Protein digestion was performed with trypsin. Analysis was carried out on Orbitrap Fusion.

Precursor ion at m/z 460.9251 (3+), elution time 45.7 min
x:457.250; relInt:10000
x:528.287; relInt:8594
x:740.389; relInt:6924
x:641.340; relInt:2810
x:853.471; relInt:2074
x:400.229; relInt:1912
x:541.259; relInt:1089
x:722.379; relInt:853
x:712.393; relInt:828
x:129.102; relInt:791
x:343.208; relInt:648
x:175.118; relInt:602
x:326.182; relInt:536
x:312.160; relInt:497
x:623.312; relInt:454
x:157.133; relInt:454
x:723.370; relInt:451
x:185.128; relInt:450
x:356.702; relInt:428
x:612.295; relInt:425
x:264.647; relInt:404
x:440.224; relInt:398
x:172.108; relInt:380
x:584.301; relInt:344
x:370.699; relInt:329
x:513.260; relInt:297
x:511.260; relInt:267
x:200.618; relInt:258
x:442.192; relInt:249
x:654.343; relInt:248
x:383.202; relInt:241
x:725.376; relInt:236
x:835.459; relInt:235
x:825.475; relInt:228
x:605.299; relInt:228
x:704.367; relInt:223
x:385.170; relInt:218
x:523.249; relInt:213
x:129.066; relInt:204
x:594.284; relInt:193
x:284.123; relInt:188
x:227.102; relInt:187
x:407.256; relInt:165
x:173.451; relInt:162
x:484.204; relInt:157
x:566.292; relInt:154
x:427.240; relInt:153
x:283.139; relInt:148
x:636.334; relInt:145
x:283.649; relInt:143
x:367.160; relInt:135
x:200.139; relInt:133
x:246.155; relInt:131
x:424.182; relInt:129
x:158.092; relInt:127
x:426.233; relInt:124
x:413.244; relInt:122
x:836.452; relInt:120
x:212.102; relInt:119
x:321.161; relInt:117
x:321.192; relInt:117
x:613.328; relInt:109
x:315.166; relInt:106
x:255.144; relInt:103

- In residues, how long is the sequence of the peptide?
  15 residues long.

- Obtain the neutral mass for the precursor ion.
  1379.753 Da, obtained as 3 × (m/z − 1.00728).

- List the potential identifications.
  KAPEGTGVIAGGPAR, probability 99%

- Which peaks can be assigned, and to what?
  int. AG at 129.066, int. IA-CO at 157.133, y1-NH3+ at 158.092, y3++ at 172.108, y1+ at 175.118, int. IA at 185.128, b2+ at 200.139, y4++ at 200.618, int. GGP at 212.102, int. PE at 227.102, y2+ at 246.155, y6++ at 264.647, int. AGGP at 283.139, b6-H2O++ at 283.649, int. PEG at 284.123, b7-H2O++ at 312.160, int. GTGV at 315.166, y7++ at 321.192, y3-NH3+ at 326.182, y3+ at 343.208, b8++ at 370.699, y4-NH3+ at 383.202, int. PEGT at 385.170, y4+ at 400.229, b4+ at 426.233, b9++ at 427.240, y5-NH3+ at 440.224, int. PEGTG at 442.192, y5+ at 457.250, y6-NH3+ at 511.260, y6+ at 528.287, int. PEGTGV at 541.259, b6-H2O+ at 566.292, b6+ at 584.301, b7-H2O+ at 623.312, a8+ at 712.393, b8-H2O+ at 722.379, b8-NH3+ at 723.370, b8+ at 740.389, a9+ at 825.475, b9-H2O+ at 835.459, b9-NH3+ at 836.452, b9+ at 853.471

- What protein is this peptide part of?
  Small ribosomal subunit protein uS5 (rpsE, A0ABV1D8R3, Enterocloster hominis), residues 101 to 115.

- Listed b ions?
  b2, b4, b6, b8 and b9.

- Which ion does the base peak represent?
  The peak at m/z 457.250 is the ion y5+, which here means the last 5 residues (GGPAR), charge 1+.

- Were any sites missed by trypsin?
  Yes, 1; the enzyme did not cut after K1.